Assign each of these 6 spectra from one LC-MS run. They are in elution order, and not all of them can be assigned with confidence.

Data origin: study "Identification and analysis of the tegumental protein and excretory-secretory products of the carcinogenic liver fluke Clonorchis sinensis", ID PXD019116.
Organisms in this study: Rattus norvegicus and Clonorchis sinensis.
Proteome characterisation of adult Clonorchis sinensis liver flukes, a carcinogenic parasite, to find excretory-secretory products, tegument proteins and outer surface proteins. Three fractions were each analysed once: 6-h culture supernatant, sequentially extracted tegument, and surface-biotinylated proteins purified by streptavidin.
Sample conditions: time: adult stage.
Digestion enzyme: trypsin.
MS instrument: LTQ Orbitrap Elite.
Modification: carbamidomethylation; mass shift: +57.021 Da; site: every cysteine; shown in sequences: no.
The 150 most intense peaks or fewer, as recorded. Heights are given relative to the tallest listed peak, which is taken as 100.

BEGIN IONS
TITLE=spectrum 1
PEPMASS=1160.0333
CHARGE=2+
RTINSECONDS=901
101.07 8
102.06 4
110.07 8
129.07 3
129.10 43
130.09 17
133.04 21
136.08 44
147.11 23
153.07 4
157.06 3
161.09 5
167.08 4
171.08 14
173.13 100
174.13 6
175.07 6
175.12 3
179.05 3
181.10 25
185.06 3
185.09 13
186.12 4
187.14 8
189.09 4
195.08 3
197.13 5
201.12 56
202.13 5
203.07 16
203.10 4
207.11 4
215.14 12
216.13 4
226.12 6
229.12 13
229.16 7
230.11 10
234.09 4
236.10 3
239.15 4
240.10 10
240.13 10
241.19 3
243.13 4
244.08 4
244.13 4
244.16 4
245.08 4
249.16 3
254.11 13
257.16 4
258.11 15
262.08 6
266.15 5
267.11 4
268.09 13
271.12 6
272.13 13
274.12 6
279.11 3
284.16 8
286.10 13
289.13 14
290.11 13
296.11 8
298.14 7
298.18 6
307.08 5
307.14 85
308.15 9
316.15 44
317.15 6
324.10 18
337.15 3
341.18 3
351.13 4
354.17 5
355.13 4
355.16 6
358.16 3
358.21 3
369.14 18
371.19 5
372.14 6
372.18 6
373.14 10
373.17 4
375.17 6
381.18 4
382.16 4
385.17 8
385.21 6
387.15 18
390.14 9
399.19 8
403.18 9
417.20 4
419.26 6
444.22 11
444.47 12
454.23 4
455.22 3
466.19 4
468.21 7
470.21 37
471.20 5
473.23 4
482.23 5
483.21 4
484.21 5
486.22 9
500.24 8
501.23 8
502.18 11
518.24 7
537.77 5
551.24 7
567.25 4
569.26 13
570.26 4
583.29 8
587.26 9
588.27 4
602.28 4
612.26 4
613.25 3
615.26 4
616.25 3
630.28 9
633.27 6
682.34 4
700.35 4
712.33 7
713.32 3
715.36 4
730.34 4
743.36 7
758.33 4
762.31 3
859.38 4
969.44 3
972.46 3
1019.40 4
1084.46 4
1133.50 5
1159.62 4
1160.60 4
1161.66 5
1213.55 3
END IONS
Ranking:
#1 SLDSTTLCTQKDEQEIYCK (0.90)
Chemical formula: C95H155N25O38S2; Calculated mass: 2318.0406 Da; Error: +4.9 ppm
Fragment assignments: 173.13 is a2, 307.14 is y2, 201.12 is b2, 316.15 is b3, 136.08 is immonium Y, 129.10 is y1-H2O, 470.21 is y3, 147.11 is y1, 133.04 is immonium C(cam), 369.14 is EQE-H2O internal, 387.15 is EQE internal, 130.09 is y1-NH3, 289.13 is y2-H2O, 290.11 is y2-NH3, 502.18 is DEQE internal, 373.14 is DEQ internal, 390.14 is CTQ internal, 587.26 is b6-H2O, 308.15 is y2 M+1, 486.22 is b5-H2O, 403.18 is b4, 500.24 is EQEI internal, 385.17 is b4-H2O, 583.29 is y4, 101.07 is immonium Q, 501.23 is QKDE internal, 298.14 is b3-H2O, 712.33 is y5, 518.24 is CTQK internal, 372.14 is CTQ-H2O internal, 317.15 is b3 M+1, 174.13 is a2 M+1, 355.16 is KDE-H2O internal, 375.17 is TLC internal, 202.13 is b2 M+1, 371.19 is QEI internal, 355.13 is DEQ-H2O internal, 102.06 is immonium E, 417.20 is LDST internal, 473.23 is TQKD internal, 588.27 is b6-H2O M+1, 700.35 is b7-H2O, 373.17 is KDE internal, 1084.46 is y8, 969.44 is y7, 358.21 is TQK internal

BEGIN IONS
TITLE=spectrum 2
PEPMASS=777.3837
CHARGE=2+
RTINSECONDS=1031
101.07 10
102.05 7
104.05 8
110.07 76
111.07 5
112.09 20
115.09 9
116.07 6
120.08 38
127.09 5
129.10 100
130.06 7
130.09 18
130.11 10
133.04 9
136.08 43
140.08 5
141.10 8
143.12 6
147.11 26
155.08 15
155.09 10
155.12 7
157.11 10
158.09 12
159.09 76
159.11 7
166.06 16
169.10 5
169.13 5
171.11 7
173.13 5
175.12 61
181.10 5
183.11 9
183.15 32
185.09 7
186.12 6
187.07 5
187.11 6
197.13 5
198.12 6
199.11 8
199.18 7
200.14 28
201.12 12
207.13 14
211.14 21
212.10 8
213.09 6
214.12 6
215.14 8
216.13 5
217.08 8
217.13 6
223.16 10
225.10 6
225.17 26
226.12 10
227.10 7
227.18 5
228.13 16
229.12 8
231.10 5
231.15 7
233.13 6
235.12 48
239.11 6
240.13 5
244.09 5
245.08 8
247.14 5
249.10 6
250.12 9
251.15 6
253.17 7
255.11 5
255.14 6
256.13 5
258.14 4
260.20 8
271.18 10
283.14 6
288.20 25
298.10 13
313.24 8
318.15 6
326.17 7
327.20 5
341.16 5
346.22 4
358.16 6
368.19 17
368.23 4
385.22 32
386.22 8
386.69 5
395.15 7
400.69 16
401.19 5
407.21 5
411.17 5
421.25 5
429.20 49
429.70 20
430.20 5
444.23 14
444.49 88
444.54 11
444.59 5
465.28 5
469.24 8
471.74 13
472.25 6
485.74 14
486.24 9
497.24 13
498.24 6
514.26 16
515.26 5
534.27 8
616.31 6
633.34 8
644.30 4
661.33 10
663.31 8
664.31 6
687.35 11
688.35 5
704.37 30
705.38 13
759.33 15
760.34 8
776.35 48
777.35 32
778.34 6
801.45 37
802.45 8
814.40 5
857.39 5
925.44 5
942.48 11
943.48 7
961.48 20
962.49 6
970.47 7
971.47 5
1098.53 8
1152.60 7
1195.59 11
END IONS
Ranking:
#1 ATWPHCPSISEIR (0.85)
#2 something else (0.15)
Chemical formula: C68H104N20O20S; Calculated mass: 1552.7456 Da; Error: +4.6 ppm
Fragment assignments: 110.07 is immonium H, 159.09 is immonium W, 175.12 is y1, 801.45 is y7, 288.20 is y2, 961.48 is y8, 112.09 is immonium R-NH3, 155.08 is b2-H2O, 158.09 is y1-NH3, 1195.59 is y10, 271.18 is y2-NH3, 157.11 is y1-H2O, 133.04 is immonium C(cam), 1098.53 is y9, 802.45 is y7 M+1, 102.05 is immonium E, 395.15 is PHC internal, 962.49 is y8 M+1, 341.16 is b3-H2O, 111.07 is immonium H M+1

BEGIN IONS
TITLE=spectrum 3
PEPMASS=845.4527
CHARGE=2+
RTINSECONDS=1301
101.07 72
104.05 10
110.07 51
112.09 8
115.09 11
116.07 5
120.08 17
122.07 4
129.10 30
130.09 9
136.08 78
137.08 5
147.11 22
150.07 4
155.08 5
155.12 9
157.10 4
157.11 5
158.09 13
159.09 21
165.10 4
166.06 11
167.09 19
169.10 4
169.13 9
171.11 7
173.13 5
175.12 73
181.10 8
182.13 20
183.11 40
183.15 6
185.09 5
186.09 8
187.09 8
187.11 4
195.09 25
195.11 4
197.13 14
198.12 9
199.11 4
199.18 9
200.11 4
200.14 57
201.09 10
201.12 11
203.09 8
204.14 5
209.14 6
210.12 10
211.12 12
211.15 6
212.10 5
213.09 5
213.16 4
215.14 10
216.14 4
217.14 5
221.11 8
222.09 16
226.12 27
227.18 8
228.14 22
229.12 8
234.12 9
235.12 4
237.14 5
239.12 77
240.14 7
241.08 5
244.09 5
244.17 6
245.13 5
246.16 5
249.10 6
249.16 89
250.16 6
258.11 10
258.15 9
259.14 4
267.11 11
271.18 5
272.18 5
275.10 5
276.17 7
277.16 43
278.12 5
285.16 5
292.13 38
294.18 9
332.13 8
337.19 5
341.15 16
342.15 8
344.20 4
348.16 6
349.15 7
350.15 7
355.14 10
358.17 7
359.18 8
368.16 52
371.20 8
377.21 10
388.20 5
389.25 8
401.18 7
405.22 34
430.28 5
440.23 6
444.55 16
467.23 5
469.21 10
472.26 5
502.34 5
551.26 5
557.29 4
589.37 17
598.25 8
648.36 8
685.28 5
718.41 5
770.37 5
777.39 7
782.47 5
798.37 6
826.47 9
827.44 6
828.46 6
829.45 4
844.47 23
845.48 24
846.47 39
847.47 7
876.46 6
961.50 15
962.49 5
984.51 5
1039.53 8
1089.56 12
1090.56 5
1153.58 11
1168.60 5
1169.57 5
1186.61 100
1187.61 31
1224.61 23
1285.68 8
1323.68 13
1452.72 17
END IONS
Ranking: unassigned
Several fragments fit a peptide of similar m/z: THEVANYVESMAIAR/2 at m/z 845.93, with 175.12 is y1, 239.12 is b2, 246.16 is y2, 368.16 is b3, 430.28 is y4, 777.39 is y7, 876.46 is y8, 1039.53 is y9, 1224.61 is y11, 1323.68 is y12, 1452.72 is y13

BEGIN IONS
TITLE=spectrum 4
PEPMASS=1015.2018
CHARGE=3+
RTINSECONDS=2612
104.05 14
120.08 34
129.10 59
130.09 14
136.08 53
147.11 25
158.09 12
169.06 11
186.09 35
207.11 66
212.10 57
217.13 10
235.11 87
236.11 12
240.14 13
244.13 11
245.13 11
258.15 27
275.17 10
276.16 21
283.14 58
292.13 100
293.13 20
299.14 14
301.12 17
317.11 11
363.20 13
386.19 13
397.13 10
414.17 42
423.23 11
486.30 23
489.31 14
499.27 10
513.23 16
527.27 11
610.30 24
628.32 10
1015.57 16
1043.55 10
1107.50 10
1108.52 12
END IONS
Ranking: unknown

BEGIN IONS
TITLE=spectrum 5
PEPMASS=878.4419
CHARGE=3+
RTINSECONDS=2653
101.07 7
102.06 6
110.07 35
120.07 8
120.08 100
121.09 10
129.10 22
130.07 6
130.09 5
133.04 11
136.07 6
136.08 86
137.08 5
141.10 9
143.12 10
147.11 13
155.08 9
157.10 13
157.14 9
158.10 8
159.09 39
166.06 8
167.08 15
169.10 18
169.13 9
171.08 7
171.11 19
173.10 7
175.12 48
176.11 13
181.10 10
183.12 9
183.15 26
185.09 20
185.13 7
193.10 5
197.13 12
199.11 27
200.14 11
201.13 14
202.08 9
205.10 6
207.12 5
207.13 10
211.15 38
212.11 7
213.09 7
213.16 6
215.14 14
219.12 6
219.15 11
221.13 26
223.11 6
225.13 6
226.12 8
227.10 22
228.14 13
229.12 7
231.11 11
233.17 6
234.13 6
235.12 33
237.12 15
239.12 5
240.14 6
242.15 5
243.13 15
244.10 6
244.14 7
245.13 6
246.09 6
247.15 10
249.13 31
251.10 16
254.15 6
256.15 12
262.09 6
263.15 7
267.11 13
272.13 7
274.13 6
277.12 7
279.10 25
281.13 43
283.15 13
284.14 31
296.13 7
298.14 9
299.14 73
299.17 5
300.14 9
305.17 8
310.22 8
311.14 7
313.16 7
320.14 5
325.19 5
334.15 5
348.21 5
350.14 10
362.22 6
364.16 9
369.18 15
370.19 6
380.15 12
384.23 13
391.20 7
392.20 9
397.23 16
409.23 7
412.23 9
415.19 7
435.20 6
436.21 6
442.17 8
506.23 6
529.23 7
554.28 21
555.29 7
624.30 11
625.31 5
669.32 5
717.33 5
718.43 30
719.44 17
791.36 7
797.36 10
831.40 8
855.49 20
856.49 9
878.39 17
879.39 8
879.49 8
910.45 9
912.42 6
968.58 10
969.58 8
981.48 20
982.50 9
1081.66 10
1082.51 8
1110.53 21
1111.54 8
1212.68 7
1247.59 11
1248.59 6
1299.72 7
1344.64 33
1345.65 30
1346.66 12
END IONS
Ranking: unknown

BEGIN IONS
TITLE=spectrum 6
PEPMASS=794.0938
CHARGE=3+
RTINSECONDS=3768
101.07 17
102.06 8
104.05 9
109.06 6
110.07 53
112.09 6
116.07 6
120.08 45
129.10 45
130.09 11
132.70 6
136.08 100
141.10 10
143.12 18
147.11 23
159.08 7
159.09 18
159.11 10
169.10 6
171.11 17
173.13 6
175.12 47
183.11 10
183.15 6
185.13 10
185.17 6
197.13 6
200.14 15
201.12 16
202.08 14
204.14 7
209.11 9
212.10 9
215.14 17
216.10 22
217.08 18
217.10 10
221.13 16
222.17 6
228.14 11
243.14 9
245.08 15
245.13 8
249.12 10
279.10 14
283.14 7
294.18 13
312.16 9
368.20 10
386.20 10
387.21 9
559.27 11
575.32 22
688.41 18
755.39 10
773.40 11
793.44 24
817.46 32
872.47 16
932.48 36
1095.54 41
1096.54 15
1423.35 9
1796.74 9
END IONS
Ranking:
#1 DKSVELTVVSNIYDELSELAR (0.90)
Chemical formula: C103H170N26O38; Calculated mass: 2379.2169 Da; Error: +17.9 ppm
Fragment assignments: 136.08 is immonium Y, 175.12 is y1, 1095.54 is y9, 932.48 is y8, 817.46 is y7, 575.32 is y5, 688.41 is y6, 872.47 is b8, 1096.54 is y9 M+1, 559.27 is b5, 773.40 is b7, 755.39 is b7-H2O, 102.06 is immonium E, 112.09 is immonium R-NH3